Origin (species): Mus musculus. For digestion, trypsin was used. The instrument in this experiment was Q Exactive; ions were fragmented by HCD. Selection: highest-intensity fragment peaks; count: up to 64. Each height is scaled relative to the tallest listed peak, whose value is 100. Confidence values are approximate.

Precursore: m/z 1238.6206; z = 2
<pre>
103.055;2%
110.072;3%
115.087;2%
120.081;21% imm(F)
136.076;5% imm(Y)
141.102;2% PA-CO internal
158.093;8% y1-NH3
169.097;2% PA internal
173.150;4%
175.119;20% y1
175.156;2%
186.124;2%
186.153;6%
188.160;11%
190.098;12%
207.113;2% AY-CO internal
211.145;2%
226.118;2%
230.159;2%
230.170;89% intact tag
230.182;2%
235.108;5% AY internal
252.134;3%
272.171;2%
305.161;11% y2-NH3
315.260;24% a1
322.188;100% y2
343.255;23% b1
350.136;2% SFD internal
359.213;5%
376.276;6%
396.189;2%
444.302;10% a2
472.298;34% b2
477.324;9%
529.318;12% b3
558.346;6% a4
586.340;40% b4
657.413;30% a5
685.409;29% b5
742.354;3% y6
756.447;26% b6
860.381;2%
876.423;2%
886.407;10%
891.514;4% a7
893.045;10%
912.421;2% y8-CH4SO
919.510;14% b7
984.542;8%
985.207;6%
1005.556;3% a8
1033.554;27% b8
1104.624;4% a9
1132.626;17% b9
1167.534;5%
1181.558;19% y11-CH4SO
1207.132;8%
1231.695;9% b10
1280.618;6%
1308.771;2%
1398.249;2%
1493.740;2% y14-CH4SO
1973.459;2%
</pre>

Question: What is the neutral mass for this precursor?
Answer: The value is 2475.227 Da, the product of (m/z − 1.00728) and 2.

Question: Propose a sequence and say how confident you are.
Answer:
- [TMT6plex]-LEGGVAYNVVPATM[Oxidation]SASFDFR	confident

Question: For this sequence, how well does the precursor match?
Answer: The calculated m/z equals 1238.6226; accordingly, the error equals -1.6 ppm.